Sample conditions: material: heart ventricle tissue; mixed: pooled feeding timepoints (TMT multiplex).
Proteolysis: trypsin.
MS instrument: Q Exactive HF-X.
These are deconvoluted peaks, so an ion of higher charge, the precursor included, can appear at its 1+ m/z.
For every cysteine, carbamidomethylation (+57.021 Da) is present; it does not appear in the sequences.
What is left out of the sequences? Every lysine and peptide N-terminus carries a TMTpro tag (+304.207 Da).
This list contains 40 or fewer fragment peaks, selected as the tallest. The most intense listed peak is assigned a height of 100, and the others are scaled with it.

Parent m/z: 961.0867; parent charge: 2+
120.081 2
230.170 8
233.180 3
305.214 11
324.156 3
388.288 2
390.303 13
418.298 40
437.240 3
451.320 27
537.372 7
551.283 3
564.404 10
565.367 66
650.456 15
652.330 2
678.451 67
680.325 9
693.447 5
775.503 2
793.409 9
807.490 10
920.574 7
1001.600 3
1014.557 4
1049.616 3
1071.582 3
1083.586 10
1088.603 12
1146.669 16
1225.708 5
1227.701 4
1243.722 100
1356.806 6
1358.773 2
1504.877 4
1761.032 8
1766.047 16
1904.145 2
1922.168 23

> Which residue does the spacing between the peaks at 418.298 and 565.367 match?
The two peaks differ by 147.069; this matches phenylalanine (F), residue mass 147.068.

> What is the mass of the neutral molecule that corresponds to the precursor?
First m/z − 1.00728, then × 2: 1920.159 Da.

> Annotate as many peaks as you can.
120.081 = Imm-F; 305.214 = intact tag; 324.156 = int PPE; 390.303 = a1+; 418.298 = b1+; 437.240 = int LPPE; 451.320 = y1+; 537.372 = a2+; 551.283 = int PPELN; 564.404 = y2+; 565.367 = b2+; 650.456 = a3+; 678.451 = b3+; 680.325 = int PPELNE; 693.447 = y3+; 775.503 = b4+; 807.490 = y4+; 920.574 = y5+; 1001.600 = b6+; 1049.616 = y6+; 1146.669 = y7+; 1225.708 = y8-H2O+; 1243.722 = y8+; 1356.806 = y9+

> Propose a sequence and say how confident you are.
  LFLPPELNEIK: 99%

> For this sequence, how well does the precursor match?
Referenced to the computed m/z of 961.0863, the error is +0.4 ppm.

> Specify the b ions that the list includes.
b1, b2, b3, b4 and b6.

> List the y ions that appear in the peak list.
y1, y2, y3, y4, y5, y6, y7, y8 and y9.

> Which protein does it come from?
m7GpppX diphosphatase (DCPS, A0A9F2KUM8), residues 107 to 117.